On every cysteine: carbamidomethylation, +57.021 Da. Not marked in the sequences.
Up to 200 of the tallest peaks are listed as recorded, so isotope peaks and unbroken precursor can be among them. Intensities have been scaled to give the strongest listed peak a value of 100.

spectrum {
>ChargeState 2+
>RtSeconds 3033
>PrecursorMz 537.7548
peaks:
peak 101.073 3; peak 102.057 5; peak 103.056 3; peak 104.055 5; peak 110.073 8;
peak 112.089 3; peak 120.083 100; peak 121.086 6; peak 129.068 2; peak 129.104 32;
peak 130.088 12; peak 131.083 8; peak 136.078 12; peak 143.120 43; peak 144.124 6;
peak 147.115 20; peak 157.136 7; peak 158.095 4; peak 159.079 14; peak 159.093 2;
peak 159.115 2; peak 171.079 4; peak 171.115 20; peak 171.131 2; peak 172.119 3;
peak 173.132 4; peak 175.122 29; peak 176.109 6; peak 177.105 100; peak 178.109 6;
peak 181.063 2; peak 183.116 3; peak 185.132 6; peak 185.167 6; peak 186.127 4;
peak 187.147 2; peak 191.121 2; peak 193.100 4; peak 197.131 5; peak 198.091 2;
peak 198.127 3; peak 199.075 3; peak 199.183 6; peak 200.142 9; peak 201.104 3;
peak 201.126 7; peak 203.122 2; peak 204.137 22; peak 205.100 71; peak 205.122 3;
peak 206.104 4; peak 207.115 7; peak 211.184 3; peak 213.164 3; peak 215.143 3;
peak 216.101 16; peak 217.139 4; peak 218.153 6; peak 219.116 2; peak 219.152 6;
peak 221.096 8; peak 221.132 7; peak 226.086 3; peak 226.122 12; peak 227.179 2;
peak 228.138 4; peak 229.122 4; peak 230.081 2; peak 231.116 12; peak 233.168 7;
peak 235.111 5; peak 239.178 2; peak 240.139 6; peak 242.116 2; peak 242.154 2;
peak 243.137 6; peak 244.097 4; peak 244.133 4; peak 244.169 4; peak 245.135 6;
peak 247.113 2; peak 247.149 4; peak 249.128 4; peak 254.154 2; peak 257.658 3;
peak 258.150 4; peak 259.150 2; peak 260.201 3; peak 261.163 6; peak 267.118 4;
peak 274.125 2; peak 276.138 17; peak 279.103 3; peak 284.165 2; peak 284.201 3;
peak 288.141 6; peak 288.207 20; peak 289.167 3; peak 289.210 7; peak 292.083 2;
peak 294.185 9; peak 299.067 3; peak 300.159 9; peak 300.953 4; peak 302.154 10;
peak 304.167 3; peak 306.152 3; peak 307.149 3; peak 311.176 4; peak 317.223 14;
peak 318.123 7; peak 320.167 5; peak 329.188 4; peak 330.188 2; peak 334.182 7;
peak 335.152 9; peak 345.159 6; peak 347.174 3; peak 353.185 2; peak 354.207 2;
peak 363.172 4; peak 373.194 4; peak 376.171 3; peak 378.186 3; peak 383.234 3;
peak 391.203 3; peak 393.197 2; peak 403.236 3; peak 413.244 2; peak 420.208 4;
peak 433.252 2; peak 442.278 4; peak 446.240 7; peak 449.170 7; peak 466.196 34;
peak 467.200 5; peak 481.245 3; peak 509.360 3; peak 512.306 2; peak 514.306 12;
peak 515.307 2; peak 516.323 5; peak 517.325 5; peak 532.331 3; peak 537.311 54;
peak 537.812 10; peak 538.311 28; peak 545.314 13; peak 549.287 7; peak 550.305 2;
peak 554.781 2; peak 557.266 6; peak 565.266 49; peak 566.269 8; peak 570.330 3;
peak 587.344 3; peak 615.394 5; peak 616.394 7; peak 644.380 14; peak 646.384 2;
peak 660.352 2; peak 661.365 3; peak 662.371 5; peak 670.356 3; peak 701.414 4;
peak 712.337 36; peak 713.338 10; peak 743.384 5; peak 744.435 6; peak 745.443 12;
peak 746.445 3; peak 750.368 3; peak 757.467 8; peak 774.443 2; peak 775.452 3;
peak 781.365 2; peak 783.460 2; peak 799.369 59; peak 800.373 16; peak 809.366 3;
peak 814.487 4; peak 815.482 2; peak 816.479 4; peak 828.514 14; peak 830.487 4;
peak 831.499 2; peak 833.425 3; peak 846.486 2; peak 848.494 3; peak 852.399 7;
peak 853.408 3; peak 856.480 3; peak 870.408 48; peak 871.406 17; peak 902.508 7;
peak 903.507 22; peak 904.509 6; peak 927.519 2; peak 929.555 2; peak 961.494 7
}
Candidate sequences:
1. GFASFVMCR, 99%
Mods: only the fixed ones
Formula: C47H71N13O12S2
Calculated monoisotopic mass: 1073.4787 Da
Backbone bonds with an ion: 7 of 8
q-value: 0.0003
Taxon: Brochothrix thermosphacta
Matched peaks:
ion	m/z
imm(M)	104.055
imm(R-NH3)	112.089
imm(F)	120.083
imm(F) iso1	121.086
internal AS-CO	131.083
y1-NH3	158.095
internal AS	159.079
y1	175.122
a2	177.105
a2 iso1	178.109
internal FA-CO	191.121
b2	205.100
b2 iso1	206.104
internal SF-CO	207.115
internal FA	219.116
internal FV-CO	219.152
internal SF	235.111
internal FV	247.149
b3	276.138
internal MC	292.083
internal FAS	306.152
internal SFV	334.182
y2	335.152
b4-H2O	345.159
b4	363.172
y3-NH3	449.170
y3	466.196
y3 iso1	467.200
y4	565.266
y4 iso1	566.269
y5	712.337
y5 iso1	713.338
y6-H2O	781.365
y6	799.369
y6 iso1	800.373
y7-H2O	852.399
y7-H2O iso1	853.408
y7	870.408
y7 iso1	871.406

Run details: Digestion protease: trypsin. Spectra were recorded on Q Exactive HF-X using HCD fragmentation.